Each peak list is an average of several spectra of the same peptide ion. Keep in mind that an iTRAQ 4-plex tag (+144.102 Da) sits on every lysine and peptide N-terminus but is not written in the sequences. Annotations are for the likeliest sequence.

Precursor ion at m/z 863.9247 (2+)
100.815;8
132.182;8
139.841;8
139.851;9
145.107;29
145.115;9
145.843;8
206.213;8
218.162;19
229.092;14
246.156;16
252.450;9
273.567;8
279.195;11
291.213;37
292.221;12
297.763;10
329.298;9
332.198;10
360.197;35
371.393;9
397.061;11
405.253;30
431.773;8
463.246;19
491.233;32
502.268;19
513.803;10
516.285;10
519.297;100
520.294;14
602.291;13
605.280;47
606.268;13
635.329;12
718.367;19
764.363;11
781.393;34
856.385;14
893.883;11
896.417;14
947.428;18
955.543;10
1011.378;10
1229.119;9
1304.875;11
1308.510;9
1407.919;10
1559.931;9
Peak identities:
ion	m/z
y3	519.30
b4	605.28
y1	291.21
b2	360.20
b3	491.23
y2	405.25
whole tag	145.11
b5	718.37
a1	218.16
y3-NH3	502.27
a3	463.25
b7	947.43
b1	246.16
int(NN)	229.09
y3 13C	520.29
y1 13C	292.22
a2	332.20
Putative peptide: TNMNLNDFNNNK
Match probability: 0.99
Chemical formula: C66[13C]6H115N21[15N]2O24S
Bond coverage: 9 of 11
Residues the ladder does not order: N6-D7, F8-N9

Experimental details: The sample material stems from Plasmodium falciparum. Spectra were acquired by HCD fragmentation.